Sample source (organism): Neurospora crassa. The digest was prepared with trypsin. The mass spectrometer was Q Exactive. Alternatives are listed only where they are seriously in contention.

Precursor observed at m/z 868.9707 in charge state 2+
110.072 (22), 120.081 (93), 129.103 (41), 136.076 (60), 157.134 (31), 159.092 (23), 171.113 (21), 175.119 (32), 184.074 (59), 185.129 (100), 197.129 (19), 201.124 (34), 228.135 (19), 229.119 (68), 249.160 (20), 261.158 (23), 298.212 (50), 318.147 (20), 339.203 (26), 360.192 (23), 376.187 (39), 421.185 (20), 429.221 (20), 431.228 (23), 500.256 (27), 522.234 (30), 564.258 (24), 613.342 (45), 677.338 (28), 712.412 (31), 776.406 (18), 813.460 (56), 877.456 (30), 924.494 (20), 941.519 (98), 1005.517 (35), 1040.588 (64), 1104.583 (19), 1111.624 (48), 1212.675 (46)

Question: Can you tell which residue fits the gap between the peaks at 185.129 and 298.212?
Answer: The peaks are 113.083 apart, matching leucine or isoleucine (L/I) with residue mass 113.084.

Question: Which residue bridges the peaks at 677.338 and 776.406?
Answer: The interval measures 99.068 and matches valine (V), residue mass 99.068.

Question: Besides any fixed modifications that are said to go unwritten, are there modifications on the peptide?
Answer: Yes. What should be reported: oxidation on M15.

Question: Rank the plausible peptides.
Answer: LALYTAVQTVLANGM(+15.99)R, probability 0.99

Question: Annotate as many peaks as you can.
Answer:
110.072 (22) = ?, 120.081 (93) = ?, 129.103 (41) = ?, 136.076 (60) = imm(Y), 157.134 (31) = a2, 159.092 (23) = ?, 171.113 (21) = ?, 175.119 (32) = y1, 184.074 (59) = ?, 185.129 (100) = b2, 197.129 (19) = ?, 201.124 (34) = ?, 228.135 (19) = ?, 229.119 (68) = ?, 249.160 (20) = ?, 261.158 (23) = ?, 298.212 (50) = b3, 318.147 (20) = ?, 339.203 (26) = ?, 360.192 (23) = ?, 376.187 (39) = ?, 421.185 (20) = ?, 429.221 (20) = y4-64, 431.228 (23) = ?, 500.256 (27) = y5-64, 522.234 (30) = ?, 564.258 (24) = y5, 613.342 (45) = y6-64, 677.338 (28) = y6, 712.412 (31) = y7-64, 776.406 (18) = y7, 813.460 (56) = y8-64, 877.456 (30) = y8, 924.494 (20) = ?, 941.519 (98) = y9-64, 1005.517 (35) = y9, 1040.588 (64) = y10-64, 1104.583 (19) = y10, 1111.624 (48) = y11-64, 1212.675 (46) = y12-64

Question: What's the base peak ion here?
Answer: m/z 185.129: b2, the first 2 residues (LA), charge 1+.

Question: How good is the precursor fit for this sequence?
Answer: A theoretical m/z of 868.9718 puts the error at -1.3 ppm.